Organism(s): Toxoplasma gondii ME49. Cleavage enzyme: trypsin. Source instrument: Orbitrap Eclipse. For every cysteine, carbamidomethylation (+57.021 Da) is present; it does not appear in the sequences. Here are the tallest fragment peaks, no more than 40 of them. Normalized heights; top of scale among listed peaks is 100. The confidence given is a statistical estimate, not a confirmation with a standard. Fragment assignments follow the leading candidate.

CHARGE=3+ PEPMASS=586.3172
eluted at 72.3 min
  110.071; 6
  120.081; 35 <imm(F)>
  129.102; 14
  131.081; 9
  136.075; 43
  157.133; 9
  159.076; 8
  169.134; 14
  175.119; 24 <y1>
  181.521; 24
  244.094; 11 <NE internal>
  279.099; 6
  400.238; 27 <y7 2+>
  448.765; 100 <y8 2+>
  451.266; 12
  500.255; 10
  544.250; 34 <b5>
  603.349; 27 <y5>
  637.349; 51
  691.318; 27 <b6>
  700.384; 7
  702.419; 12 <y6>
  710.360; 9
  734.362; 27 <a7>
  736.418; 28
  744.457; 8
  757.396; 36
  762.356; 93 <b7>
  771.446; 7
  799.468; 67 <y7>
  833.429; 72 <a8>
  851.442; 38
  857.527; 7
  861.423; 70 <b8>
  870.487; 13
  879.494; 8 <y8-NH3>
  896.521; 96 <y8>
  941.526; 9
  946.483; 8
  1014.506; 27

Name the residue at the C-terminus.
R = arginine.

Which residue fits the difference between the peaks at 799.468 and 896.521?
The gap equals 97.053 and corresponds to proline (P), which has a residue mass of 97.053.

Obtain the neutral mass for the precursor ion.
A neutral mass of 1755.930 Da follows from (m/z − 1.00728) × 3.

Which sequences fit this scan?
RGSNEFAVPPVSVLER
Estimated confidence: almost certain, 99%